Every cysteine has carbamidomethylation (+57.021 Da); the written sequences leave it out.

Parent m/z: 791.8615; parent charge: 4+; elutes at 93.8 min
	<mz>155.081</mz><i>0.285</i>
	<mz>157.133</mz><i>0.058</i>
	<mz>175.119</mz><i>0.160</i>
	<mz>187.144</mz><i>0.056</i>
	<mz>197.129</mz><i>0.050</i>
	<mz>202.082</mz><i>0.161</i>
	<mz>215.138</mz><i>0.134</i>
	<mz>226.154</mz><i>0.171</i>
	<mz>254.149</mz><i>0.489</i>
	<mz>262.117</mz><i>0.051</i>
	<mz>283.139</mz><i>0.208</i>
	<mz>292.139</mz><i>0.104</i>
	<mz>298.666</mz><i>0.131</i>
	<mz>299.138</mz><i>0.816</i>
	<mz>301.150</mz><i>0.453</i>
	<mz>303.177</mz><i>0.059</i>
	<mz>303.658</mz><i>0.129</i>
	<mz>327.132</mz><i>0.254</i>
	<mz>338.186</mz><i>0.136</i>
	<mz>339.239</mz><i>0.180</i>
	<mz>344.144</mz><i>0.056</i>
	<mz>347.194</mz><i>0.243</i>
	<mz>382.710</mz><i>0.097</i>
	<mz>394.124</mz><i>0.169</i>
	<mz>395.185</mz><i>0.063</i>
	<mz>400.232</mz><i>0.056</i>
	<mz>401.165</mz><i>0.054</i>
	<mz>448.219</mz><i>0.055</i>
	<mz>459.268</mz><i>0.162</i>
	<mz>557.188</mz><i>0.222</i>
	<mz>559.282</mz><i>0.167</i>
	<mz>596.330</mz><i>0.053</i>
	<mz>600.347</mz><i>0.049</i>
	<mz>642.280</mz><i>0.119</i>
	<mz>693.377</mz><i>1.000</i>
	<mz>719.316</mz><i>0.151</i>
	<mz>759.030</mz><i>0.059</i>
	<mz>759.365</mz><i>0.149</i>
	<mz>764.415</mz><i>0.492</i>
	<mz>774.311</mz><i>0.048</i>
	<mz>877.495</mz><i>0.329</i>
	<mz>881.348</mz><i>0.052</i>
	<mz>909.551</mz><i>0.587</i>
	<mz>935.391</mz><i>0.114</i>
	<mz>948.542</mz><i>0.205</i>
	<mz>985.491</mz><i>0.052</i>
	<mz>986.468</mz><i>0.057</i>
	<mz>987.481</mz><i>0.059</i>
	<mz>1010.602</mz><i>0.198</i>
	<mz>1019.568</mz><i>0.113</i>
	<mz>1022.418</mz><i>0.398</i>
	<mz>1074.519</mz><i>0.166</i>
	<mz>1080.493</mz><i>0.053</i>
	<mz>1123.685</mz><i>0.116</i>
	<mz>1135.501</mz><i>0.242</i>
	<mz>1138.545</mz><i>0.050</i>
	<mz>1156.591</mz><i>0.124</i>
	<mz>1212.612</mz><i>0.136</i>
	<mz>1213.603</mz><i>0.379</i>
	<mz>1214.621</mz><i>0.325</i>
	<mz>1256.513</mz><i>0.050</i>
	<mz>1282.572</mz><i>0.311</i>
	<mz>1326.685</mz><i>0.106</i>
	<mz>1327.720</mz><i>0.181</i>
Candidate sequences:
  YYDDIGYPGHINCSDNFNAALAPHGVAGR (90%)
Modifications: only the fixed ones
Chemical formula: C139H198N40O44S
Monoisotopic mass: 3163.4206 Da
Mass error: -1.2 ppm
Bond coverage: 12 of 28
Protein: Trimethylamine-oxide aldolase (tdm, Q5LT52)
Protein positions: 291-319
Species: Ruegeria pomeroyi
Measured neutral mass: 3163.417 Da
Residues the ladder does not order: I5-Y7, P8-N18, G25-V26, A27-G28
Matched peaks: 175.12 = y1, 292.14 = internal PGH, 298.67 = y6(2+), 299.14 = a2, 303.18 = y3, 327.13 = b2, 344.14 = internal DDI, 347.19 = y7(2+), 382.71 = y8(2+), 394.12 = internal YDD, 401.17 = internal DDIG, 459.27 = y5, 557.19 = b4, 596.33 = y6, 693.38 = y7, 759.03 = y22(3+), 759.37 = y22(3+) 13C, 764.42 = y8, 877.50 = y9, 948.54 = y10, 1019.57 = y11

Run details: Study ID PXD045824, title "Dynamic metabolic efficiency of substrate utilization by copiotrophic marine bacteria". Species in the dataset: Alteromonas macleodii and Ruegeria pomeroyi DSS-3. Conditions of this sample: strain: DSS-3; material: cells; medium: acetate. enzyme=trypsin. Mass spectrometer: Orbitrap Fusion.